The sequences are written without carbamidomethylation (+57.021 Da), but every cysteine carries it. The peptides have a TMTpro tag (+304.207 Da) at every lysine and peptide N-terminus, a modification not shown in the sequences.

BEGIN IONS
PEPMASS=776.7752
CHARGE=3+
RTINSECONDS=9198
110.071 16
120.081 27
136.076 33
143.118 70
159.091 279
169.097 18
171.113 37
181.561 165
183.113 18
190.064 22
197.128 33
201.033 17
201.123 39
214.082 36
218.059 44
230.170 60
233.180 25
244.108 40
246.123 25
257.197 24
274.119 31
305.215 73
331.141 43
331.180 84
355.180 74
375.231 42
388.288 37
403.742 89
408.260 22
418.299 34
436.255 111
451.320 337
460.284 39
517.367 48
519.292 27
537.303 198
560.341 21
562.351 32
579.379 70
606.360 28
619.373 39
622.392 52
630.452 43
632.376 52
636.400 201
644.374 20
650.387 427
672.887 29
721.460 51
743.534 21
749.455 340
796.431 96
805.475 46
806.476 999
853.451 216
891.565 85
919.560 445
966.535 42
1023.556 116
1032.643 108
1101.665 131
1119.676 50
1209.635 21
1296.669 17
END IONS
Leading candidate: MTLVGIISWGLGCGQK
Match probability: 0.99
Elemental formula: C92[13C]14H176N22[15N]4O27S2
Theoretical neutral mass: 2327.2991 Da
Error: +2.0 ppm
Matched intensity: 82%
Cleavages seen: 15 of 15
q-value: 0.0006
Source protein: Tissue-type plasminogen activator (PLAT, P00750)
Protein positions: 525-540
Species: Homo sapiens
Measured neutral mass: 2327.304 Da
Residues whose order the peaks leave open: none
Peak labels:
143.118  int GI-CO
159.091  W immonium
171.113  int GI
183.113  int IS-H2O
190.064  int GC-CO
201.123  int IS
218.059  int GC
244.108  int WG
246.123  int SW-CO
274.119  int SW
305.215  whole tag
331.141  int SWG
408.260  a(1)
436.255  b(1)
451.320  y(1)
519.292  b(2)-H2O
537.303  b(2)
562.351  y(2)-NH3
579.379  y(2)
619.373  y(3)-NH3
622.392  a(3)
632.376  b(3)-H2O
636.400  y(3)
650.387  b(3)
721.460  a(4)
749.455  b(4)
796.431  y(4)
806.476  b(5)
853.451  y(5)
891.565  a(6)
919.560  b(6)
966.535  y(6)
1023.556  y(7)
1032.643  b(7)
1101.665  b(8)-H2O
1119.676  b(8)
1209.635  y(8)
1296.669  y(9)

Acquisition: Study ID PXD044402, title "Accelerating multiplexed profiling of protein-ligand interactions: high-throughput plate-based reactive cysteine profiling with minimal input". The sample was obtained from Homo sapiens. Sample details: strain: HEK293T; material: cell lysate; extract: DBIA-labelled cysteine peptides, streptavidin enrichment. Proteins were subjected to digestion with trypsin. Spectra were acquired by HCD fragmentation; the instrument was Orbitrap Eclipse.